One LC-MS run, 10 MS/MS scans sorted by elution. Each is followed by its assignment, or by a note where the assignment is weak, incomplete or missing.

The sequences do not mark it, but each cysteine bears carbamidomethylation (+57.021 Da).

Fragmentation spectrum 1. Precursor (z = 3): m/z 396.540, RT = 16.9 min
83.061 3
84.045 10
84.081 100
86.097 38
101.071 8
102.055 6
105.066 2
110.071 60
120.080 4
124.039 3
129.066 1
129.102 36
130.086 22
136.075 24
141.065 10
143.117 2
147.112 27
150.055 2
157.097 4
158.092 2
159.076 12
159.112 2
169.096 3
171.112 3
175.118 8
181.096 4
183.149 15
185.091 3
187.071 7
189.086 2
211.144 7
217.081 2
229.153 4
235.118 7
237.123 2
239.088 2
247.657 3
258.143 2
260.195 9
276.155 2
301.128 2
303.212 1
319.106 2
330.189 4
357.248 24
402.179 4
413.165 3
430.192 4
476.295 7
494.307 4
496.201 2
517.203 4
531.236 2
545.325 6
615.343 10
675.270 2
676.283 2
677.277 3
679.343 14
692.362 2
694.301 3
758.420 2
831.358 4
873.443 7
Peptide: KGEDTYHPLK - near certain
Monoisotopic mass: 1186.5982 Da
Cleavages seen: 7 of 9
Residues the ladder does not order: K1-E3
Peak labels: [(84.045, "E-H2O immonium"), (84.081, "K-NH3 immonium"), (86.097, "L/I immonium"), (102.055, "E immonium"), (110.071, "H immonium"), (129.102, "y_1-H2O"), (130.086, "y_1-NH3"), (136.075, "Y immonium"), (147.112, "y_1"), (159.076, "int GE-CO"), (169.096, "b_2-NH3"), (183.149, "int PL-CO"), (187.071, "int GE"), (189.086, "int DT-CO"), (211.144, "int PL"), (217.081, "int DT"), (235.118, "int HP"), (247.657, "y_4^2"), (260.195, "y_2"), (301.128, "int YH"), (357.248, "y_3"), (413.165, "b_4-NH3"), (430.192, "b_4"), (476.295, "y_4-H2O"), (494.307, "y_4"), (517.203, "int DTYH"), (531.236, "b_5"), (677.277, "b_6-NH3"), (694.301, "b_6"), (758.420, "y_6"), (831.358, "b_7"), (873.443, "y_7")]

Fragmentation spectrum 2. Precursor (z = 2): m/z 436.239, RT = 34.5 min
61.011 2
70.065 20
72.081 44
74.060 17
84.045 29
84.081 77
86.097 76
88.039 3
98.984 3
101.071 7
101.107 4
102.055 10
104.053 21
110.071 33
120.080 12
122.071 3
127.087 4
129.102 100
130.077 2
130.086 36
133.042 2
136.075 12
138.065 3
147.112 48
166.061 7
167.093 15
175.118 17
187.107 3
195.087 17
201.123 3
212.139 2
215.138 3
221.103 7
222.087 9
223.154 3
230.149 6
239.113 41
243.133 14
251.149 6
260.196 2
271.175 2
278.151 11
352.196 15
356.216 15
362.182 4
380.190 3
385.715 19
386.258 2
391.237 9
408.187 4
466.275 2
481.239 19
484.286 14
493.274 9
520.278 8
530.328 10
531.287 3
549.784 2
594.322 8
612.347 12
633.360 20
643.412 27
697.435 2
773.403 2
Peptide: THLELMK - near certain
Monoisotopic mass: 870.4633 Da
Cleavages seen: 6 of 6
Residues the ladder does not order: none
Peak labels: [(74.060, "a_1"), (84.045, "E-H2O immonium"), (84.081, "K-NH3 immonium"), (86.097, "L/I immonium"), (101.107, "K immonium"), (102.055, "E immonium"), (104.053, "M immonium"), (110.071, "H immonium"), (129.102, "y_1-H2O"), (130.086, "y_1-NH3"), (147.112, "y_1"), (215.138, "int LE-CO"), (221.103, "b_2-H2O"), (223.154, "int HL-CO"), (239.113, "b_2"), (243.133, "int LE"), (251.149, "int HL"), (278.151, "y_2"), (352.196, "b_3"), (356.216, "int LEL"), (362.182, "int HLE-H2O"), (380.190, "int HLE"), (385.715, "y_6^2"), (391.237, "y_3"), (481.239, "b_4"), (493.274, "int HLEL"), (520.278, "y_4"), (594.322, "b_5"), (633.360, "y_5")]

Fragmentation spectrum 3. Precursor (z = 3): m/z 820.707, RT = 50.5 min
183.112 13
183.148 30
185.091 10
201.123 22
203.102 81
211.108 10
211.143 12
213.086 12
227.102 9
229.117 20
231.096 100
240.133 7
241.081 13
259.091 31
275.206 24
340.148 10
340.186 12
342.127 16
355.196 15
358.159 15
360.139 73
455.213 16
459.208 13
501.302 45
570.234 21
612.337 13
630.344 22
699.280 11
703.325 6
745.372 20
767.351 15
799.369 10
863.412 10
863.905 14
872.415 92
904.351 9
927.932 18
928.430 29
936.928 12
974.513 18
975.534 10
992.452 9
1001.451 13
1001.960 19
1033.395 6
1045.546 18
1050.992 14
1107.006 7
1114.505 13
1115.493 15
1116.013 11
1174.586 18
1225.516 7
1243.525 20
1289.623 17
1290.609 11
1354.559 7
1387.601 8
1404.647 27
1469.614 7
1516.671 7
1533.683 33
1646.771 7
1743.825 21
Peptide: TEEVEEPIEDDEATKDEPEKK - near certain
Monoisotopic mass: 2459.1075 Da
Cleavages seen: 16 of 20
Residues the ladder does not order: T1-E2, T14-K15, P18-E19
Peak labels: [(183.148, "int PI-CO"), (201.123, "int EV-CO"), (203.102, "a_2"), (211.108, "int EV-H2O"), (211.143, "int PI"), (213.086, "b_2-H2O"), (227.102, "int EP"), (229.117, "int EV"), (231.096, "b_2"), (241.081, "int EE-H2O"), (259.091, "int EE"), (275.206, "y_2"), (340.148, "int EEV-H2O"), (340.186, "int EPI"), (342.127, "b_3-H2O"), (355.196, "int PEK"), (358.159, "int EEV"), (360.139, "b_3"), (455.213, "int VEEP"), (459.208, "b_4"), (501.302, "y_4"), (570.234, "b_5-H2O"), (612.337, "y_5-H2O"), (630.344, "y_5"), (699.280, "b_6-H2O"), (745.372, "y_6"), (767.351, "y_13^2"), (863.412, "y_15-H2O^2"), (863.905, "y_15-NH3^2"), (872.415, "y_15^2"), (927.932, "y_16-H2O^2"), (928.430, "y_16-NH3^2"), (936.928, "y_16^2"), (974.513, "y_8"), (992.452, "y_17-H2O^2"), (1001.451, "y_17^2"), (1001.960, "y_17^2 iso1"), (1045.546, "y_9"), (1050.992, "y_18^2"), (1107.006, "y_19-NH3^2"), (1174.586, "y_10"), (1289.623, "y_11"), (1404.647, "y_12"), (1516.671, "y_13-NH3"), (1533.683, "y_13"), (1646.771, "y_14"), (1743.825, "y_15")]

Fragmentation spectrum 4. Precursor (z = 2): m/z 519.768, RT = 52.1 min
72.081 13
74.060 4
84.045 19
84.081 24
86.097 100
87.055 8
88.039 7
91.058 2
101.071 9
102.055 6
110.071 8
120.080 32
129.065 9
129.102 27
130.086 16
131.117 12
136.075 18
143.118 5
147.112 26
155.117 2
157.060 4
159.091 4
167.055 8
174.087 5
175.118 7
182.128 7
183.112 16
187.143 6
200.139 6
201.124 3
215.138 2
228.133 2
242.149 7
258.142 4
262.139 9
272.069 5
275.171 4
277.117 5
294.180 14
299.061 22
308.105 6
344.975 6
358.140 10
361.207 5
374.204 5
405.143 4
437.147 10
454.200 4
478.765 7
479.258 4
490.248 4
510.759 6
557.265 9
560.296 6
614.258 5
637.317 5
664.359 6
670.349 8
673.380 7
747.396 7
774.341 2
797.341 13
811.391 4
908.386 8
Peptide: QVM(+15.99)EQLFK - near certain
Monoisotopic mass: 1037.5216 Da
Cleavages seen: 4 of 7
Residues the ladder does not order: Q1-V2, E4-L6
Peak labels: [(72.081, "V immonium"), (84.045, "E-H2O immonium"), (84.081, "K-NH3 immonium"), (86.097, "L/I immonium"), (101.071, "a_1"), (102.055, "E immonium"), (120.080, "F immonium"), (129.102, "y_1-H2O"), (130.086, "y_1-NH3"), (147.112, "y_1"), (200.139, "a_2"), (228.133, "b_2"), (294.180, "y_2"), (358.140, "b_3-NH3"), (405.143, "int M(+15.99)EQ"), (510.759, "p-H2O^2"), (614.258, "b_5-H2O"), (664.359, "y_5"), (747.396, "y_6-CH4SO"), (811.391, "y_6")]
Further peaks fit a co-eluting peptide: IQCFEVDK, 2+, precursor 519.75. Ions: b_2 242.149, y_2 262.139, y_3 361.207, y_4 490.248, y_5 637.317, y_6 797.341

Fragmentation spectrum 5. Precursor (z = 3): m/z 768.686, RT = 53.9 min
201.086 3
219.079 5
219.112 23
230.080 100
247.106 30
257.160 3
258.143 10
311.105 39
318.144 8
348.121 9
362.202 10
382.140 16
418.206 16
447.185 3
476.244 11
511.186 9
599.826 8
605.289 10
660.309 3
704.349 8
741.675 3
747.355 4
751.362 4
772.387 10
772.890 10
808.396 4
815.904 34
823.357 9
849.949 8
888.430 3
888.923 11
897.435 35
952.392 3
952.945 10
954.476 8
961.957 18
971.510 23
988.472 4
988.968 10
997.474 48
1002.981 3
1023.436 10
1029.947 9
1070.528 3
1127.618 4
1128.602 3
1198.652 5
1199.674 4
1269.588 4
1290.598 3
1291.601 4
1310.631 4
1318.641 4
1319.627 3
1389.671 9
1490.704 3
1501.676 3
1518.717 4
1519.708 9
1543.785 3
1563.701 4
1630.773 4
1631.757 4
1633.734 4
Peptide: YM(+15.99)AEYSSEEARPGIVENSQK - near certain
Monoisotopic mass: 2303.0376 Da
Cleavages seen: 12 of 19
Residues the ladder does not order: Y1-M2, S7-E9, P12-I14, S18-K20
Peak labels: [(201.086, "int AE"), (219.079, "int M(+15.99)A"), (247.106, "b_2-CH4SO"), (257.160, "y_2-H2O"), (258.143, "y_2-NH3"), (311.105, "b_2"), (318.144, "b_3-CH4SO"), (348.121, "int M(+15.99)AE"), (362.202, "y_3"), (382.140, "b_3"), (447.185, "b_4-CH4SO"), (476.244, "y_4"), (511.186, "b_4"), (599.826, "y_11^2"), (605.289, "y_5"), (704.349, "y_6"), (747.355, "p-CH4SO^3"), (772.387, "y_14^2"), (772.890, "y_14^2 iso1"), (815.904, "y_15^2"), (888.430, "y_16-H2O^2"), (888.923, "y_16-NH3^2"), (897.435, "y_16^2"), (952.945, "y_17-H2O^2"), (954.476, "y_9-NH3"), (961.957, "y_17^2"), (971.510, "y_9"), (988.472, "y_18-H2O^2"), (988.968, "y_18-NH3^2"), (997.474, "y_18^2"), (1127.618, "y_10"), (1198.652, "y_11"), (1543.785, "y_14"), (1630.773, "y_15")]

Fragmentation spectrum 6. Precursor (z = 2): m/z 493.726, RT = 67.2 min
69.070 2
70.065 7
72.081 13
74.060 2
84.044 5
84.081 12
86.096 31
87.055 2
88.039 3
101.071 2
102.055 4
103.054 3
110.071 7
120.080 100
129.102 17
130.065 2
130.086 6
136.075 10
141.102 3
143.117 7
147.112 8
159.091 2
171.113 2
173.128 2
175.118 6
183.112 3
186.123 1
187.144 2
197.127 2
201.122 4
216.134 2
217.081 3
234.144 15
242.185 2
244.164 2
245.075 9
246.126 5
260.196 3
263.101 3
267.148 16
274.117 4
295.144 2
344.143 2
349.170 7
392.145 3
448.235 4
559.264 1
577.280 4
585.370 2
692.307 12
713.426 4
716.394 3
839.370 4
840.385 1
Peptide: FFDEVDSK - near certain
Monoisotopic mass: 985.4393 Da
Cleavages seen: 7 of 7
Residues the ladder does not order: none
Peak labels: [(72.081, "V immonium"), (84.044, "E-H2O immonium"), (84.081, "K-NH3 immonium"), (88.039, "D immonium"), (102.055, "E immonium"), (120.080, "F immonium"), (129.102, "y_1-H2O"), (130.086, "y_1-NH3"), (147.112, "y_1"), (216.134, "y_2-H2O"), (217.081, "int DE-CO"), (234.144, "y_2"), (245.075, "int DE"), (263.101, "int FD"), (267.148, "a_2"), (295.144, "b_2"), (344.143, "int DEV"), (349.170, "y_3"), (392.145, "int FDE"), (448.235, "y_4"), (559.264, "y_5-H2O"), (577.280, "y_5"), (692.307, "y_6"), (839.370, "y_7")]

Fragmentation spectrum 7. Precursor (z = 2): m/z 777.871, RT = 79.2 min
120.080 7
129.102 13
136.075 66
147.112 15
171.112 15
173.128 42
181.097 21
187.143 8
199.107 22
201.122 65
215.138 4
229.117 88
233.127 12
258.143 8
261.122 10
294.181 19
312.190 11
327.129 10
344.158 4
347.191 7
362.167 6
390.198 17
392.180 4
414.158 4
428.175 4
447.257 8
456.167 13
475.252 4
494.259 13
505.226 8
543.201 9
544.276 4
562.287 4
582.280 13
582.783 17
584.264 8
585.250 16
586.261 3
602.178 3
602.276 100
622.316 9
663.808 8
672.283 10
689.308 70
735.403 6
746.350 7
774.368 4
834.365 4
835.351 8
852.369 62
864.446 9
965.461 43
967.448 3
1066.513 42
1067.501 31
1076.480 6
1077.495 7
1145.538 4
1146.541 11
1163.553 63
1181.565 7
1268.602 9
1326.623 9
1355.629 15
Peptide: VEYPTLYSPDNEK - near certain
Monoisotopic mass: 1553.7250 Da
Cleavages seen: 9 of 12
Residues the ladder does not order: V1-E2, P4-T5, N11-E12
Peak labels: [(129.102, "y_1-H2O"), (136.075, "Y immonium"), (147.112, "y_1"), (171.112, "int PT-CO"), (181.097, "int PT-H2O"), (187.143, "int TL-CO"), (199.107, "int PT"), (201.122, "a_2"), (215.138, "int TL"), (229.117, "b_2"), (233.127, "int YP-CO"), (258.143, "y_2-H2O"), (261.122, "int YP"), (294.181, "int PTL-H2O"), (312.190, "int PTL"), (327.129, "int PDN"), (344.158, "int YPT-H2O"), (362.167, "int YPT"), (390.198, "y_3"), (392.180, "b_3"), (414.158, "int SPDN"), (475.252, "int YPTL"), (505.226, "y_4"), (562.287, "int PTLYS"), (582.280, "y_10^2"), (582.783, "y_10^2 iso1"), (584.264, "y_5-H2O"), (585.250, "y_5-NH3"), (602.276, "y_5"), (663.808, "y_11^2"), (672.283, "y_6-NH3"), (689.308, "y_6"), (834.365, "y_7-H2O"), (835.351, "y_7-NH3"), (852.369, "y_7"), (965.461, "y_8"), (1145.538, "y_10-H2O"), (1163.553, "y_10"), (1326.623, "y_11")]

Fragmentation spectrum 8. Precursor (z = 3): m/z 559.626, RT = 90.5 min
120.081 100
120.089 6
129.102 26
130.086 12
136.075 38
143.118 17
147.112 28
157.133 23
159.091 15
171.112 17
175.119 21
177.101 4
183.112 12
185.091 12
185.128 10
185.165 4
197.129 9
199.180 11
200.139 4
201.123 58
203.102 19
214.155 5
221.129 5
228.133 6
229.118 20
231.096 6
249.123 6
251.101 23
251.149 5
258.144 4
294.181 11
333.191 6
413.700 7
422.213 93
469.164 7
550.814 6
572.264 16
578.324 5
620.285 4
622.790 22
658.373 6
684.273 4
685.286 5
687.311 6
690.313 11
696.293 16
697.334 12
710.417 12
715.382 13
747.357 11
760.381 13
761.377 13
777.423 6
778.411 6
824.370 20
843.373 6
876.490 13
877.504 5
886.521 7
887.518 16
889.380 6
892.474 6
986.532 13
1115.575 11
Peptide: VAIDYEGTLHFANVK - near certain
Monoisotopic mass: 1675.8570 Da
Cleavages seen: 7 of 14
Residues the ladder does not order: V1-A2, D4-Y5, G7-L9, F11-V14
Peak labels: [(120.081, "F immonium"), (129.102, "y_1-H2O"), (130.086, "y_1-NH3"), (136.075, "Y immonium"), (143.118, "a_2"), (147.112, "y_1"), (171.112, "b_2"), (578.324, "y_5"), (697.334, "y_12^2"), (715.382, "y_6"), (986.532, "y_9"), (1115.575, "y_10")]

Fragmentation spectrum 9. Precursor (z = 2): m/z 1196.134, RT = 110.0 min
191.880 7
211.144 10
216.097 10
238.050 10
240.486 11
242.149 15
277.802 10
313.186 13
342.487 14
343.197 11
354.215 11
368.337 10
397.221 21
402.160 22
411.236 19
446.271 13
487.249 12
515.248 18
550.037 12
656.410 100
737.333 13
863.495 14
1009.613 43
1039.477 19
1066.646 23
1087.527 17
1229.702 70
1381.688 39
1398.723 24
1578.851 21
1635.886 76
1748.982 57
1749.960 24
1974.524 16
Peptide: ATNDLQLGSYVYGPAGKPLWIK - toss-up / ATNDLQLGSYVYGPAGKPLWLK - long shot
The sequence fits with Ile and with Leu.
Peak labels, assuming the first: [(211.144, "int PL"), (216.097, "int TN"), (242.149, "int LQ"), (354.215, "int PAGK"), (397.221, "int PLW"), (402.160, "b_4"), (446.271, "y_3"), (487.249, "a_5"), (515.248, "b_5"), (656.410, "y_5"), (1009.613, "y_9"), (1066.646, "y_10"), (1229.702, "y_11"), (1578.851, "y_14"), (1635.886, "y_15"), (1748.982, "y_16")]

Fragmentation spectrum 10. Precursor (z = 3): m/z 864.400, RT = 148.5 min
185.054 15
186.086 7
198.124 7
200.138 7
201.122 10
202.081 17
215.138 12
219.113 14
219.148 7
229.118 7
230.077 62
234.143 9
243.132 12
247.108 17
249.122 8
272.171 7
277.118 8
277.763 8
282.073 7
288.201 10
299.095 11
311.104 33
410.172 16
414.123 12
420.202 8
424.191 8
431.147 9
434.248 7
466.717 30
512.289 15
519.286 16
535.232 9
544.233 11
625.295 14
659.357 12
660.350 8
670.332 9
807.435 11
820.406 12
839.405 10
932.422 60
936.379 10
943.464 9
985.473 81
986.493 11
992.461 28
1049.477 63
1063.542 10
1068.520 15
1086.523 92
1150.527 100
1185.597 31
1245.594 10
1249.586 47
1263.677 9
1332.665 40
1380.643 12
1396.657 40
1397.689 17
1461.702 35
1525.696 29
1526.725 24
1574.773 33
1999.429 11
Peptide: DNSNLYM(+15.99)VLEFVTGGEM(+15.99)FSHLR - near certain
Monoisotopic mass: 2590.1832 Da
Cleavages seen: 12 of 21
Residues the ladder does not order: D1-N2, S3-N4, Y6-L9, G15-M17, S19-H20, L21-R22
Peak labels: [(202.081, "a_2"), (230.077, "b_2"), (288.201, "y_2"), (299.095, "b_3-H2O"), (410.172, "int YM(+15.99)V"), (414.123, "b_4-NH3"), (431.147, "b_4"), (512.289, "y_4"), (544.233, "b_5"), (625.295, "y_11^2"), (659.357, "y_5"), (936.379, "b_8-NH3"), (985.473, "y_9-CH4SO"), (992.461, "y_8"), (1049.477, "y_9"), (1086.523, "y_10-CH4SO"), (1150.527, "y_10"), (1185.597, "y_11-CH4SO"), (1249.586, "y_11"), (1332.665, "y_12-CH4SO"), (1396.657, "y_12"), (1461.702, "y_13-CH4SO"), (1525.696, "y_13"), (1574.773, "y_14-CH4SO")]

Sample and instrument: The specimen is from Mytilus edulis. Conditions of this sample: material: digestive gland mitochondria; extract: phosphoprotein enrichment; treatment: normoxic control. Proteolysis: trypsin. The instrument was Q Exactive.